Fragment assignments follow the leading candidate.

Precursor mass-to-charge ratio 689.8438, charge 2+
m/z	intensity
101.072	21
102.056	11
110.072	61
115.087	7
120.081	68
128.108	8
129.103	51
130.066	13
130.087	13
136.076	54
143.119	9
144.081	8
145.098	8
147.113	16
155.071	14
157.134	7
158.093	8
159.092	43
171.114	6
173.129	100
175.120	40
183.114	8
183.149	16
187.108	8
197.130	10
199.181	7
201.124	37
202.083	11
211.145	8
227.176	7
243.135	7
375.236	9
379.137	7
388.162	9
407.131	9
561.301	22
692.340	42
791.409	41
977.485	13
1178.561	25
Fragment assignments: 175.120 (y1+ +R) | 375.236 (y3+ +LS) | 561.301 (y5+ +GE) | 692.340 (y6+ +M) | 791.409 (y7+ +V) | 977.485 (y8+ +W) | 1178.561 (y10+ +SN) | 201.124 (b2+ +TV) | 158.093 (y1-NH3+) | 183.114 (b2-H2O+) | 173.129 (a2+) | 187.108 (int. VS) | 202.083 (int. SN) | 243.135 (int. EL) | 388.162 (int. SNW) | 102.056 (immonium E) | 159.092 (immonium W)
Potential peptides:
1) TVSNWVMGELSR | almost certain, 99%
Calculated mass: 1377.6711 Da
Share of listed intensity explained: 50%
Source protein: Aspartyl/glutamyl-tRNA(Asn/Gln) amidotransferase subunit B (gatB, A0A0K2GFU3)
Protein positions: 341-352
Residues whose order the peaks leave open: T1-V2, S3-N4, G8-E9, L10-S11

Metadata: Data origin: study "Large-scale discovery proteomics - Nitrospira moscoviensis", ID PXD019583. Organism(s): Nitrospira moscoviensis. Deep discovery proteomics of the nitrite-oxidizing bacterium Nitrospira moscoviensis grown on nitrite in a membrane bioreactor, to confirm expression of a genome-scale metabolic model. A soluble/whole-cell protein digest was split into 8 high pH reversed-phase fractions, and a membrane protein fraction was digested with five protease schemes; each was injected in duplicate. Recorded for this sample: strain: M-1; genome: NZ_CP011801.1; material: cells; medium: NOB mineral salts medium with nitrite; setting: membrane bioreactor, steady state; extract: membrane protein fraction (DDM solubilised). Protein digestion was performed with trypsin. Analysis was carried out on Q Exactive.